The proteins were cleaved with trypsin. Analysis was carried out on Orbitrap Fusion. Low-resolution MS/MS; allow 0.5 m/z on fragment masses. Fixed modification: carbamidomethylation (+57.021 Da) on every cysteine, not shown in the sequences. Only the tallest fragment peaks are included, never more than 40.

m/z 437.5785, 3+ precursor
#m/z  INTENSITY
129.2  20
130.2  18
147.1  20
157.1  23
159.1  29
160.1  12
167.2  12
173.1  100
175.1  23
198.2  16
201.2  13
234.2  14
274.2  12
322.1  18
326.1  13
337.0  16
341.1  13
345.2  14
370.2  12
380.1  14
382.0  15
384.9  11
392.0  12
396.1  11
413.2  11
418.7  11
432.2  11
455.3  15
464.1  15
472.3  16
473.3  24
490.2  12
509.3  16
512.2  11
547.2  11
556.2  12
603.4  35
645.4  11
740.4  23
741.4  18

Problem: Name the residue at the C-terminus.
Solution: Residue: lysine (K).

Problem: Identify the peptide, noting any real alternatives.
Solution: SLLAWHLQQSK, probability 99%

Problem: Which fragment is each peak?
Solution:
y1 147.1
imm. W 159.1
a2 173.1
b2 201.2
y2 234.2
y3-NH3 345.2
y4-H2O 472.3
y4-NH3 473.3
y4 490.2
y5 603.4
y6 740.4

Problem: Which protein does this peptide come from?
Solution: Two component transcriptional regulator, winged helix family (Tery_0675, Q118G2), residues 17 to 27.

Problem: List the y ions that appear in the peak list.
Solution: y1, y2, y4, y5 and y6.

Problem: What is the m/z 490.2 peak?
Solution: m/z 490.2 = y4; the last 4 residues (QQSK), charge 1+.

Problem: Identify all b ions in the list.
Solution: b2.